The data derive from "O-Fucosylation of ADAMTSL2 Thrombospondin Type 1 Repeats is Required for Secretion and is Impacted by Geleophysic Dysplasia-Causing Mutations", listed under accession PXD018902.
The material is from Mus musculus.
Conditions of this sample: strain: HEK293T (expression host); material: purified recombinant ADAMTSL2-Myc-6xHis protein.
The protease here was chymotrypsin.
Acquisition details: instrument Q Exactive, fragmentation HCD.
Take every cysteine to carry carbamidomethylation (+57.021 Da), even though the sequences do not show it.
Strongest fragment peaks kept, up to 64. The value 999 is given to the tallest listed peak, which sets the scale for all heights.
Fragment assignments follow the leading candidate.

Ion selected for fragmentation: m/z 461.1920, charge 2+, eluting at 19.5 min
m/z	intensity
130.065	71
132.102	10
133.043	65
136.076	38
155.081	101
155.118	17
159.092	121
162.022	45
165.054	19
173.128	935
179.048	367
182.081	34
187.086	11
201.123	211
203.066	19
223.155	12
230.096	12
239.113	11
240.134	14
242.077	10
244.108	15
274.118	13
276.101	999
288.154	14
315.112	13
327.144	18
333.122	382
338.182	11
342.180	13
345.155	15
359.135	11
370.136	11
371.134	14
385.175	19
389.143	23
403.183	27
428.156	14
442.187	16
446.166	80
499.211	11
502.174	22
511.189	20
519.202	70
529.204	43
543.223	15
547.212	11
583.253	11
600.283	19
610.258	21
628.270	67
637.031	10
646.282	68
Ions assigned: 179.048 = y1, 276.101 = y2, 333.122 = y3, 519.202 = y4, 201.123 = b2, 288.154 = b3, 403.183 = b4, 646.282 = b6, 315.112 = y3-18, 385.175 = b4-18, 628.270 = b6-18, 173.128 = a2, 155.081 = internal-GP, 203.066 = internal-SD, 244.108 = internal-WG, 359.135 = internal-DWG, 371.134 = internal-SDW-18, 389.143 = internal-SDW, 446.166 = internal-SDWG, 133.043 = immonium C(cam), 159.092 = immonium W
Putative peptide: TVSDWGPC (high)
Formula: C39H56N10O14S
Monoisotopic mass: 920.3698 Da
Intensity explained: 86%
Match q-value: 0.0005
Source protein: ADAMTS-like protein 2 (Adamtsl2, Q7TSK7)
Position in protein: 748-755
Taxon: Mus musculus
Observed mass: 920.369 Da
Residues whose order the peaks leave open: T1-V2